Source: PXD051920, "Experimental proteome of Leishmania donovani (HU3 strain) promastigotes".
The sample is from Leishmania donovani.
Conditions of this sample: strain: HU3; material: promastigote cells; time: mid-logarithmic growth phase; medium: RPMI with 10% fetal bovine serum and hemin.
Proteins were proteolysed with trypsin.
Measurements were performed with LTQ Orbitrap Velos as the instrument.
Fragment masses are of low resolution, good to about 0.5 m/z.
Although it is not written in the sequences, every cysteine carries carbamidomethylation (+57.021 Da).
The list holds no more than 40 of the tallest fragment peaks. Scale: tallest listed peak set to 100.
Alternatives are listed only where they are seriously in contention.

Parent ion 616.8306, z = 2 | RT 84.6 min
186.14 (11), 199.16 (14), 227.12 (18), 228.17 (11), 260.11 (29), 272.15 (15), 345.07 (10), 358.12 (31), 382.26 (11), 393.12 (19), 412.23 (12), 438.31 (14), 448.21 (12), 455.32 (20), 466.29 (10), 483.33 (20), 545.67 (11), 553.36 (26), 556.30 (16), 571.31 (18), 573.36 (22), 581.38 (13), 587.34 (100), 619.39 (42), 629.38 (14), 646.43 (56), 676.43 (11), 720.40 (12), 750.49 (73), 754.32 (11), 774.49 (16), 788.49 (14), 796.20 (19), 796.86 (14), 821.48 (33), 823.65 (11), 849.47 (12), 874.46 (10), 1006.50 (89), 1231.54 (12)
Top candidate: IIGQAYPMSPR
Confidence in the match: near certain, 99%
Mods: none
Molecular formula: C55H89N15O15S
Theoretical neutral mass: 1231.6383 Da
Mass error: +6.7 ppm
Explained intensity: 53%
Measured neutral mass: 1231.647 Da
Residues the ladder does not order: G3-Q4, P7-M8, P10-R11
Marked peaks:
ion	m/z
y2	272.15
y5	587.34
y6	750.49
y7	821.48
y9	1006.50
b2	227.12
b4	412.23
b5	483.33
b6	646.43
b8	874.46
b5-NH3	466.29
b6-NH3	629.38
a2	199.16
a5	455.32